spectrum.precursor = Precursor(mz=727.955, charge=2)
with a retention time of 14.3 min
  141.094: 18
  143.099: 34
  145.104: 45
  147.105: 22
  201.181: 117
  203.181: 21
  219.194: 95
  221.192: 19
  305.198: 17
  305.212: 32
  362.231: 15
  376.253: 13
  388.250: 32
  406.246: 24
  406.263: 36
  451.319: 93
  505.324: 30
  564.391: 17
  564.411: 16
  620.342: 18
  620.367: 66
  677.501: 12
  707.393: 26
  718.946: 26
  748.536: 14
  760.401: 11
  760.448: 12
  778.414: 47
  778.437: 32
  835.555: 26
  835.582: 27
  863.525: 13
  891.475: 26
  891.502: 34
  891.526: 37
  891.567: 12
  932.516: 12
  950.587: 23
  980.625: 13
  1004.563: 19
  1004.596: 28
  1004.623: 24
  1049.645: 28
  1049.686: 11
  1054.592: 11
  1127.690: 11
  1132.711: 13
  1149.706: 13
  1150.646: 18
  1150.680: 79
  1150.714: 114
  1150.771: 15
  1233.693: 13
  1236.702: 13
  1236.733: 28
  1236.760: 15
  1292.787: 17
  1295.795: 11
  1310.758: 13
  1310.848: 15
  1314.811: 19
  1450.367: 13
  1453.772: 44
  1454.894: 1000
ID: (+304.21)-TVDSALIK(+304.21)
P(correct): 0.95
Lower-ranked matches: none in contention
Theoretical neutral mass: 1453.8966 Da; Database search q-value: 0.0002; Precursor neutral mass: 1453.895 Da
Fragment matches: 305.212 -> intact tag, 406.263 -> b1, 451.319 -> y1, 505.324 -> b2, 564.411 -> y2, 620.367 -> b3, 707.393 -> b4, 718.946 -> precursor-H2O++, 748.536 -> y4, 760.401 -> b5-H2O, 778.414 -> b5, 835.555 -> y5, 891.502 -> b6, 950.587 -> y6, 1004.596 -> b7, 1049.645 -> y7

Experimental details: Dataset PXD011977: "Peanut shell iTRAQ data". The material is from Arachis hypogaea. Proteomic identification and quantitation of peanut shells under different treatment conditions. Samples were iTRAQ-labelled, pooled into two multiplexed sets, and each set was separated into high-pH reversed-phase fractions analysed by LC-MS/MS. Recorded for this sample: run type: fraction series; material: shell; extract: high-pH reversed-phase peptide fraction; itraq channels: mixed treatment conditions. Digestion: trypsin. Run on TripleTOF 5600.